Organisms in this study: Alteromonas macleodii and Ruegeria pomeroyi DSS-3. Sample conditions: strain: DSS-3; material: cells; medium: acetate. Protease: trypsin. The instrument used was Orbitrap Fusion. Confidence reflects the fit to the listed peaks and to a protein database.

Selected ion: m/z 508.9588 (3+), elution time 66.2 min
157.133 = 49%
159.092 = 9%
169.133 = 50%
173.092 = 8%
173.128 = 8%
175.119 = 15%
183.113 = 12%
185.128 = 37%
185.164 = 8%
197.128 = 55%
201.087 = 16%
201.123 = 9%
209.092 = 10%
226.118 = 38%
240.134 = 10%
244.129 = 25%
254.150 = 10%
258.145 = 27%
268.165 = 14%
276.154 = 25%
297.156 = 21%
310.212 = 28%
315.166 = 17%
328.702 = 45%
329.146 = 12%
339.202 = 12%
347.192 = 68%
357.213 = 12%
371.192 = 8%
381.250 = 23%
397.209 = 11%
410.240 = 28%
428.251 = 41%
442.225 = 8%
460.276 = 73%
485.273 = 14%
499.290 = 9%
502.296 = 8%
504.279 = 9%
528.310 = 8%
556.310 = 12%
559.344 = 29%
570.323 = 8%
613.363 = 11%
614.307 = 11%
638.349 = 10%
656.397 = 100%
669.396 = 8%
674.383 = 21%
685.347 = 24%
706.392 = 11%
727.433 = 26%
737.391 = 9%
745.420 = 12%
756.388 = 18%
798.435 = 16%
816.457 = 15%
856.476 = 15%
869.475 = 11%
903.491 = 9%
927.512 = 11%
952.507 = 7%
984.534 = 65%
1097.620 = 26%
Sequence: IADKLGAEAPVIAEK - almost certain
Modified residues: none
Theoretical neutral mass: 1523.8559 Da
Error: -0.9 ppm
Bonds covered: 13 of 14
Protein match: DNA polymerase I (polA, Q5LLS7)
Residues: 291-305
Taxon: Ruegeria pomeroyi
Precursor neutral mass: 1523.855 Da
Residues whose order the peaks leave open: E14-K15
What each peak is: 157.133 (a2) | 169.133 (int. PV-28) | 173.092 (int. AE-28) | 185.128 (b2) | 197.128 (int. PV) | 201.087 (int. AE) | 244.129 (int. DK) | 258.145 (y2-18) | 268.165 (int. APV) | 276.154 (y2) | 310.212 (int. PVI) | 315.166 (int. ADK) | 328.702 (y6(2+)) | 329.146 (int. GAEA) | 347.192 (y3) | 357.213 (int. DKL) | 371.192 (int. LGAE) | 381.250 (int. APVI) | 397.209 (int. EAPV) | 410.240 (b4-18) | 428.251 (b4) | 460.276 (y4) | 559.344 (y5) | 613.363 (y12(2+)) | 656.397 (y6) | 669.396 (b7) | 706.392 (y14(2+)) | 727.433 (y7) | 798.435 (b8) | 856.476 (y8) | 869.475 (b9) | 927.512 (y9) | 984.534 (y10) | 1097.620 (y11)